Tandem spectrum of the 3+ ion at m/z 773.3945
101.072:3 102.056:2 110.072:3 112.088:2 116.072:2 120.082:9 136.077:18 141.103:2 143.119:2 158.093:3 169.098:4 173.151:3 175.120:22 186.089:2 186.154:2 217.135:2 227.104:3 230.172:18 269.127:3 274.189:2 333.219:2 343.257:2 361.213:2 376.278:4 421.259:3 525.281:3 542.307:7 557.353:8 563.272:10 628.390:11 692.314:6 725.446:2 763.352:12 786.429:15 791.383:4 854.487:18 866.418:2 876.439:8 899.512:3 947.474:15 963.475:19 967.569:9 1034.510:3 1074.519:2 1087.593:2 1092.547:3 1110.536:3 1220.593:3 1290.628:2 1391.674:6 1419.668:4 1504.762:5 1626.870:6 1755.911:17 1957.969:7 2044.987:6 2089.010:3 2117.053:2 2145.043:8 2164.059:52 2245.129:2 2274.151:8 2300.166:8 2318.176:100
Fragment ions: -
Rank 1: none found
Observed mass: 2317.162 Da

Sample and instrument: The sample derives from Cupriavidus necator H16. Recorded for this sample: strain: H16; material: cells. The proteins were cleaved with trypsin. Which instrument? Q Exactive. These are deconvoluted peaks, so an ion of higher charge, the precursor included, can appear at its 1+ m/z.